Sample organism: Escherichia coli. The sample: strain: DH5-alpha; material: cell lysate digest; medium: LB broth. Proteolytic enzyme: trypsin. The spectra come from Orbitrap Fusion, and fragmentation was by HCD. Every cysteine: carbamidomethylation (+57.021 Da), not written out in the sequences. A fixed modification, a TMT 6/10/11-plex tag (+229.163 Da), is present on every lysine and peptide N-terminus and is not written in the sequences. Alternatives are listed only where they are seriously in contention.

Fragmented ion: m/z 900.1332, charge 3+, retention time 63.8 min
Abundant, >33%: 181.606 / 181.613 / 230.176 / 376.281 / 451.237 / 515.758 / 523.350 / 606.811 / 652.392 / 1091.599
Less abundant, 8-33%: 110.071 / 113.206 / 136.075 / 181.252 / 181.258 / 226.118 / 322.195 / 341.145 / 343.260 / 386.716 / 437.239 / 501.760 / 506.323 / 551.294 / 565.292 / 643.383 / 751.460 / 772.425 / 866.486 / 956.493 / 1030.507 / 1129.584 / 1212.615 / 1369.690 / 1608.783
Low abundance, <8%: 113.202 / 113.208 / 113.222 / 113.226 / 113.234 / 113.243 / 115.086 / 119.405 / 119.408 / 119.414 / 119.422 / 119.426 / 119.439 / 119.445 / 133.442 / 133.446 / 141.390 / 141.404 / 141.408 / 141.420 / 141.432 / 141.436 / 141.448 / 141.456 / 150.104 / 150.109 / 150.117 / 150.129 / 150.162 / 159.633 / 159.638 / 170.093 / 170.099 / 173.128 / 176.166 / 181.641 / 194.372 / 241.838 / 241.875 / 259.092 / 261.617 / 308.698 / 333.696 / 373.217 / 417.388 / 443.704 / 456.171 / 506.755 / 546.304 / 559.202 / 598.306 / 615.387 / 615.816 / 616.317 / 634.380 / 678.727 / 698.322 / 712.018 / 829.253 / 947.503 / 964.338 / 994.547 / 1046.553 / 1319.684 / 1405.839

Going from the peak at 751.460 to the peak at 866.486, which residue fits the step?
A residue mass of 115.027, that of aspartate (D), matches the observed gap of 115.026.

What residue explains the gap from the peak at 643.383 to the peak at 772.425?
The gap is 129.042, which matches glutamate (E), residue mass 129.043.

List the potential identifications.
LYHEEEVTVYDPQDVEFK
Confidence: firm, 99%
Alternatives: none

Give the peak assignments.
606.811: b8-H2O²⁺
515.758: b6²⁺
1091.599: y7
523.350: y2
652.392: y3
451.237: b5²⁺
376.281: y1
866.486: y5
341.145: internal DPQ
386.716: b4²⁺
506.323: b2
751.460: y4
565.292: b7²⁺
1030.507: b6
322.195: b3²⁺
643.383: b3
226.118: internal PQ
1129.584: b7
772.425: b4
1212.615: b8-H2O
136.075: Imm-Y
343.260: b1
110.071: Imm-H
1369.690: y9
616.317: b8²⁺ M+1
994.547: y6
506.755: b6-H2O²⁺
546.304: y7²⁺
615.816: b8²⁺
634.380: y3-H2O
615.387: a3
259.092: internal EE

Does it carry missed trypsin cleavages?
None were missed.

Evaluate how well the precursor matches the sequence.
The calculated value is m/z 900.1266, and the resulting error is +7.3 ppm.

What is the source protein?
33 kDa chaperonin (hslO, P0A6Y7), residues 212 to 229.

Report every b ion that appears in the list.
b1, b2, b3, b4, b5, b6, b7 and b8.